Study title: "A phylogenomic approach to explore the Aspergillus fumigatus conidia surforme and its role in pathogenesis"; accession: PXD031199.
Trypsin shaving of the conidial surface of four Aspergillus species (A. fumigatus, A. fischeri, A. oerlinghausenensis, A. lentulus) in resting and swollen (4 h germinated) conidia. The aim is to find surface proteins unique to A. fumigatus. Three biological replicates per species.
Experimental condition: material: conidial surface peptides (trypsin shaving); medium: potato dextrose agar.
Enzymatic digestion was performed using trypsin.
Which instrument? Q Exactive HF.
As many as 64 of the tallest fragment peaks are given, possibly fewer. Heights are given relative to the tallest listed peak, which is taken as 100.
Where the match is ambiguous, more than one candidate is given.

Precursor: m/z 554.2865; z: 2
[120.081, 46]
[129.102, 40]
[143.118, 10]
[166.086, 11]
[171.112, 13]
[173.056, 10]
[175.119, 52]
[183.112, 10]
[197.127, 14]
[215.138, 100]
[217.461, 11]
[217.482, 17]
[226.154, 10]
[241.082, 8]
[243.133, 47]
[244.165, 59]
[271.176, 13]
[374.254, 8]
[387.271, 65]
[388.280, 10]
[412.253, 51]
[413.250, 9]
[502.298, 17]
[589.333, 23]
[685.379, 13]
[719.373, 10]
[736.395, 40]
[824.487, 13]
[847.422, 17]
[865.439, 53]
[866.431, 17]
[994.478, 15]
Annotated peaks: 175.119 y1, 387.271 y3, 502.298 y4, 589.333 y5, 736.395 y6, 865.439 y7, 994.478 y8, 243.133 b2, 271.176 y2-NH3, 719.373 y6-NH3, 847.422 y7-H2O, 215.138 a2, 120.081 Imm-F
Call: LEEFSDVLR [high, 99%]
PTMs: none; Elemental formula: C49H78N12O17; Precursor error: -2.1 ppm; Intensity explained: 60%; Bond coverage: 7 of 8; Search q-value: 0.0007; Neutral mass: 1106.558 Da; Residues the ladder does not order: V7-L8